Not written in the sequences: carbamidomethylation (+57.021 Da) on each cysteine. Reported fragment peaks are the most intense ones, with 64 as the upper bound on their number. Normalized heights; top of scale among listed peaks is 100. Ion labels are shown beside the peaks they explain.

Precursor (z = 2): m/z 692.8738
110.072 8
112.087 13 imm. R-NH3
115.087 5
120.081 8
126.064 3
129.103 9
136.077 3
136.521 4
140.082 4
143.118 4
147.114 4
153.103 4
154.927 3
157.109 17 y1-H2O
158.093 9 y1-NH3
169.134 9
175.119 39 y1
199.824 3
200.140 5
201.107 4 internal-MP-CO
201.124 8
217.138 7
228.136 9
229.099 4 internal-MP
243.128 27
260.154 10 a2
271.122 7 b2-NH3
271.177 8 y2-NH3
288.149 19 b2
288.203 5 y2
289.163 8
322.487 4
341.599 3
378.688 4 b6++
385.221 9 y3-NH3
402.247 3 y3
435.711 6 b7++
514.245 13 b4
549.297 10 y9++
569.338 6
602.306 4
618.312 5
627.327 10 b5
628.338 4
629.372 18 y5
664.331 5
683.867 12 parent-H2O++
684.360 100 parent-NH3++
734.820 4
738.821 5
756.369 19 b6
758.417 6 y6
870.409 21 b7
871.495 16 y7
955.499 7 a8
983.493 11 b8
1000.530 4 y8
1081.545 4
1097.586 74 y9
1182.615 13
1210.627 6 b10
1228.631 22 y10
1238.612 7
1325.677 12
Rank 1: RMPELENINIR
Conf.: 99%
Chemical formula: C58H101N19O18S
Precursor mass error: +2.7 ppm
Precursor neutral mass: 1383.733 Da
Order not shown by the fragments: none

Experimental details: Species in the dataset: Anaerostipes caccae and Pseudoramibacter alactolyticus. Mid-exponential cell pellets lysed by bead beating in deoxycholate/B-PER, TCA precipitation, reduction/alkylation, trypsin digestion, C18 tip cleanup; label-free nanoLC-MS/MS on Q Exactive, C18, positive mode, Top10 DDA. Proteolytic enzyme: trypsin. Acquired on Q Exactive with HCD.